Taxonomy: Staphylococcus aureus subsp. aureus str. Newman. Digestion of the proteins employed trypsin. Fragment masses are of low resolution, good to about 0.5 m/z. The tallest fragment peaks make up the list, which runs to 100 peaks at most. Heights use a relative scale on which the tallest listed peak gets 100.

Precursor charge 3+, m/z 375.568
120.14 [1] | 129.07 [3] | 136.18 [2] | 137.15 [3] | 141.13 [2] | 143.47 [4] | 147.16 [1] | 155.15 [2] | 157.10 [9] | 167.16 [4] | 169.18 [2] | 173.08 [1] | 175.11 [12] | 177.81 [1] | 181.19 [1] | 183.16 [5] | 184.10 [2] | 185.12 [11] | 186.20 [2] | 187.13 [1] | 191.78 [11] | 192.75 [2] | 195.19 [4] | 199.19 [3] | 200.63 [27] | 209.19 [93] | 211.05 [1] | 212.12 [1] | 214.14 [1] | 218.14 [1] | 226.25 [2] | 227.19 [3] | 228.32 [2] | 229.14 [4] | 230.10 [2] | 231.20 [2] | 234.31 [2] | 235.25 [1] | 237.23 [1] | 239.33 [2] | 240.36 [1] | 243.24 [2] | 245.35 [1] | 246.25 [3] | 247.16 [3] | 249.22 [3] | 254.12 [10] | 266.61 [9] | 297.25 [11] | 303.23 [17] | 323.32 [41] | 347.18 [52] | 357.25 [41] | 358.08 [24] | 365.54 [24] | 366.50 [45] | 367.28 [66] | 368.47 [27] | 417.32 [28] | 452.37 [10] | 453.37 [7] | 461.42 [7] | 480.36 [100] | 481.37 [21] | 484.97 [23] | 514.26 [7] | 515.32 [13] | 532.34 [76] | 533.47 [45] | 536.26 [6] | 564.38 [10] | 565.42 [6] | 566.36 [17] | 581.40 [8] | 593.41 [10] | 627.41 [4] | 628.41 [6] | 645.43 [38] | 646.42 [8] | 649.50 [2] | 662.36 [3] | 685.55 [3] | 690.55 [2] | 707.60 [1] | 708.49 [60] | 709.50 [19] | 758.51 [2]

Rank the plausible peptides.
{"RPIILDNKR": 0.99}

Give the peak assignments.
480.36 is b4 | 209.19 is y3^2+ | 532.34 is y4 | 367.28 is b3 | 708.49 is b6 | 323.32 is y5^2+ | 645.43 is y5 | 417.32 is y3 | 484.97 is y8^2+ | 481.37 is b4 iso1 | 709.50 is b6 iso1 | 303.23 is y2 | 515.32 is y4-17 | 175.11 is y1 | 297.25 is b5^2+ | 593.41 is b5 | 254.12 is b2 | 266.61 is y4^2+ | 157.10 is y1-18 | 646.42 is y5 iso1 | 628.41 is y5-17 | 627.41 is y5-18 | 129.07 is a1 | 226.25 is a2 | 758.51 is y6